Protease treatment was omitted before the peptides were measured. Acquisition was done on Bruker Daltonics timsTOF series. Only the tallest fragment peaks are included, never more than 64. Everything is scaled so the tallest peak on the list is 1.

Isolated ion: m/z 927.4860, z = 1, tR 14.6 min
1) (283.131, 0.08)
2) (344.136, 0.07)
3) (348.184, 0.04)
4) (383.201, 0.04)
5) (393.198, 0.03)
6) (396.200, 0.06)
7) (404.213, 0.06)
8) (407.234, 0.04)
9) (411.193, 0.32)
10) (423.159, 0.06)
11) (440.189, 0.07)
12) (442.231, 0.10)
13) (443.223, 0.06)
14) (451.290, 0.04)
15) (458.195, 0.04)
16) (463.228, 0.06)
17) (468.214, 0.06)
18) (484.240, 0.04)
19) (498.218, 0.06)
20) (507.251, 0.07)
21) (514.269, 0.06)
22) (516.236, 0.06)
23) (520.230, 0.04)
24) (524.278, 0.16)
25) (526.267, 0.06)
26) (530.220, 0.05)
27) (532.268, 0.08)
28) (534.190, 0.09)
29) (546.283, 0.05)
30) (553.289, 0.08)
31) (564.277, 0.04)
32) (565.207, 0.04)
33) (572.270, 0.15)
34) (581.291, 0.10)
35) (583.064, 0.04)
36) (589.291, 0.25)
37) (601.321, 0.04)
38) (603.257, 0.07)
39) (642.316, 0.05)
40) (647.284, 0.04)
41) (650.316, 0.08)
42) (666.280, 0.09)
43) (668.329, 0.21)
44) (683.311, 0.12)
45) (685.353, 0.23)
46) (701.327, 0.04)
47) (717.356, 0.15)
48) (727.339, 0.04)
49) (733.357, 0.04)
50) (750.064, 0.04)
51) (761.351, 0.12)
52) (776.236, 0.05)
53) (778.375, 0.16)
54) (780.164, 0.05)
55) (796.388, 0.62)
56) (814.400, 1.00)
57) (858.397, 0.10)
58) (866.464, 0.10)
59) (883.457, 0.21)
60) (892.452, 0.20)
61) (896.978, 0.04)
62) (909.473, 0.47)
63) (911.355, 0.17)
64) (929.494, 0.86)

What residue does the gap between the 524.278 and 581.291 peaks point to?
The spacing of 57.013 matches glycine (G), whose residue mass is 57.021.

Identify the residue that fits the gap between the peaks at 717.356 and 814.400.
Peak-to-peak difference 97.044; matches proline (P), residue mass 97.053.

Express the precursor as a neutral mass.
First m/z − 1.00728, then × 1: 926.479 Da.

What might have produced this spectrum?
LPQGQGSQL (high)

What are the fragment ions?
y4 404.213
int. PQGQ 411.193
int. PQGQG 468.214
b5-NH3 507.251
b5 524.278
y5 532.268
b6-NH3 564.277
y6-NH3 572.270
b6 581.291
y6 589.291
b7-H2O 650.316
b7 668.329
y7 717.356
b8-H2O 778.375
b8 796.388
y8 814.400
precursor-H2O 909.473

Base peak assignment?
What appears at m/z 814.400 is y8, namely the last 8 residues (PQGQGSQL), charge 1+.